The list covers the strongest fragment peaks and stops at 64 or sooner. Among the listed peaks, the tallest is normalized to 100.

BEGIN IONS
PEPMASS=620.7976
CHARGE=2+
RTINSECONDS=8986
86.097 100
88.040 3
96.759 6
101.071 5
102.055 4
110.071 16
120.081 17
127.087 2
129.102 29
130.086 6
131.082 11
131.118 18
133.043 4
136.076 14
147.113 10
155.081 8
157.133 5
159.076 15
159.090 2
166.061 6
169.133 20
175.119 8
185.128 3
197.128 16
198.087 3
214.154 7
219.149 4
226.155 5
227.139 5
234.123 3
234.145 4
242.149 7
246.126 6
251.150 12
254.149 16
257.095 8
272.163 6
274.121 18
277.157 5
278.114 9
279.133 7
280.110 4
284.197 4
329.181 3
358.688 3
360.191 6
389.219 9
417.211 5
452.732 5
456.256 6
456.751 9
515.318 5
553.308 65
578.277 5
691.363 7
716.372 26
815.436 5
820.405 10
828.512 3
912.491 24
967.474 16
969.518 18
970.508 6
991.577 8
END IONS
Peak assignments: 147.113 (y(1)), 234.145 (y(2)), 578.277 (y(5)), 691.363 (y(6)), 820.405 (y(7)), 967.474 (y(8)), 274.121 (b(2)), 129.102 (y(1)-H2O), 130.086 (y(1)-NH3), 246.126 (a(2)), 86.097 (L/I immonium), 102.055 (E immonium), 120.081 (F immonium), 133.043 (C(cam) immonium)
Suggested sequence: IC(cam)FELTNESK, probability 99%
Modifications: carbamidomethylation on C2
Precursor error: +0.1 ppm
Cleavages seen: 6 of 9
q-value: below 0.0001
Protein: pyridoxal 5'-phosphate synthase (TRIADDRAFT_53373, B3RP21)
Location: 206-215
Order not shown by the fragments: I1-C2, T6-E8
Probably mixed in: SALGPVYPPSPR (2+), giving 159.076 (b(2)), 175.119 (y(1)), 272.163 (b(3)), 329.181 (b(4)), 456.256 (y(4)), 553.308 (y(5)), 716.372 (y(6)), 815.436 (y(7)), 912.491 (y(8)), 969.518 (y(9))

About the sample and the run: Sample organism: Trichoplax sp. H2. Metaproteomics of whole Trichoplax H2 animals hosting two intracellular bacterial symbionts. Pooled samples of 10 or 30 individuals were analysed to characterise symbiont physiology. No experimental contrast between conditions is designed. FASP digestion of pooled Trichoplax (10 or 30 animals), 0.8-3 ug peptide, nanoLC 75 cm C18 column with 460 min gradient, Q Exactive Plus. Sample conditions: material: whole animals. Proteins were digested with trypsin. Acquired with HCD fragmentation.